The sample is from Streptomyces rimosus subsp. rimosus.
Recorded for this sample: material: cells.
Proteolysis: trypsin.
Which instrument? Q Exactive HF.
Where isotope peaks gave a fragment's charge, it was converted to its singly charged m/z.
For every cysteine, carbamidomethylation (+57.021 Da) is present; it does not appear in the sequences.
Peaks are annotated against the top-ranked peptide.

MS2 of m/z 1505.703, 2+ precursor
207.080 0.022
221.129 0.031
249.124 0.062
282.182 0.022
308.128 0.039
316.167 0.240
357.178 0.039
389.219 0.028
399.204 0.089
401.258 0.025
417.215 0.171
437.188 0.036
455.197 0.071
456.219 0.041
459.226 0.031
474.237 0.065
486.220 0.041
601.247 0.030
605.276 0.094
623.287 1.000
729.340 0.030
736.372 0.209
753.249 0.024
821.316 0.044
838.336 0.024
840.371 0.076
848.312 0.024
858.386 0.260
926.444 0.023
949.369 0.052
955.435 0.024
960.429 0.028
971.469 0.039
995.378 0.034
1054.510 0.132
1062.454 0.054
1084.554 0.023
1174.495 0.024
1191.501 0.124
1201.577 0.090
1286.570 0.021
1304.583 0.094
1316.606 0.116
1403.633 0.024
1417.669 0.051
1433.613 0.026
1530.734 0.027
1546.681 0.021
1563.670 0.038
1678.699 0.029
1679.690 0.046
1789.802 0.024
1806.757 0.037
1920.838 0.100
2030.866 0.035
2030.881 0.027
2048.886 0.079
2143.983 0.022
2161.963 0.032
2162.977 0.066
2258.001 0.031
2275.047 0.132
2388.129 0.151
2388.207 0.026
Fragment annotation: {"y6": 623.287, "b7": 858.386, "internal PAF": 316.167, "y7": 736.372, "internal PAFT": 417.215, "b20": 2388.129, "b19": 2275.047, "b9": 1054.510, "b11": 1316.606, "y6-H2O": 605.276, "b10": 1201.577, "b17": 2048.886, "b7-H2O": 840.371, "y4": 455.197, "b18 isotope": 2162.977, "internal PAFTG": 474.237, "internal FT": 249.124, "b14 isotope": 1679.690, "b4": 486.220, "b3": 357.178, "y3": 308.128, "b13": 1563.670, "b15": 1806.757, "y4-H2O": 437.188, "b17-H2O": 2030.866, "b18": 2161.963, "b19-NH3": 2258.001, "internal PVFD": 459.226, "internal FT-CO": 221.129, "b5": 601.247, "b6": 729.340, "b14": 1678.699, "b16^2+": 960.429, "b12": 1403.633, "b8": 955.435, "y2": 207.080, "internal LPA": 282.182}
Candidate sequences:
  DLQEDKEPVFDSCDQLEILLPAFTGM (confidence 0.99)
PTMs: only the fixed ones
Chemical formula: C132H204N30O46S2
Calculated mass: 3009.3987 Da
Bond coverage: 21 of 25
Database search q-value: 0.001
From protein: Argininosuccinate lyase (argH, A0ABY3ZA43)
Residues: 328-353
Protein's organism: Streptomyces rimosus
Termini: one end was not made by the enzyme
Order taken from the database: D1-Q3, P21-A22, G25-M26